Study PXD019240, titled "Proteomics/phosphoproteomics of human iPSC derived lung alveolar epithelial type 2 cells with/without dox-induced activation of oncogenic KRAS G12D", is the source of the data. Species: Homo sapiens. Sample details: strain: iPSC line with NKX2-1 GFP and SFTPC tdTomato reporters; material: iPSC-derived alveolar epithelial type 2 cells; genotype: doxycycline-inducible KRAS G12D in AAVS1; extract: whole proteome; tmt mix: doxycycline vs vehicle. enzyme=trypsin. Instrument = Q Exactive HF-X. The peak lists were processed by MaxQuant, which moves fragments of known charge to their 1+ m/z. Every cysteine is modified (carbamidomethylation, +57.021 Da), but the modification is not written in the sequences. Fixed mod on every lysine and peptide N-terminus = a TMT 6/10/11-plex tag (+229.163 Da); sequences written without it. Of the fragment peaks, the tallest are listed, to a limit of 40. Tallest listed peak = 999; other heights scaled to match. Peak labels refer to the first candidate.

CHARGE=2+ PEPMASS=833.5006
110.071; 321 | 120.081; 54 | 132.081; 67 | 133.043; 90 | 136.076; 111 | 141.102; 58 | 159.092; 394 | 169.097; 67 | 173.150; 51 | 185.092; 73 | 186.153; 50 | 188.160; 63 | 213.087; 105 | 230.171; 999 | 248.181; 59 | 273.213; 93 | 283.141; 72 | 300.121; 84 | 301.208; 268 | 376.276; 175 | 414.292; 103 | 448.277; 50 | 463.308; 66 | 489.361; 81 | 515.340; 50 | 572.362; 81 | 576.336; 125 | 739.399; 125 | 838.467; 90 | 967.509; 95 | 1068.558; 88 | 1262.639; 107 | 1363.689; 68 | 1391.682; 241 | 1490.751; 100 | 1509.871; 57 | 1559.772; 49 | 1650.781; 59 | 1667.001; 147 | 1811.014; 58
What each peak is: {"y1 +K": 376.276, "y2 +S": 463.308, "y9++": 576.336, "b1 +A": 301.208, "b2 +I": 414.292, "b3 +T": 515.340, "b4 +G": 572.362, "a1": 273.213, "imm. F": 120.081, "intact tag": 230.171}
Candidate: AITGIQAFTASK (almost certain)
Molecular formula: C70[13C]8H130N16[15N]2O21; Precursor mass error: -0.0 ppm; Matched intensity: 40%; Bonds covered: 6 of 11; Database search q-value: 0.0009; Protein's organism: Homo sapiens; Observed mass: 1664.987 Da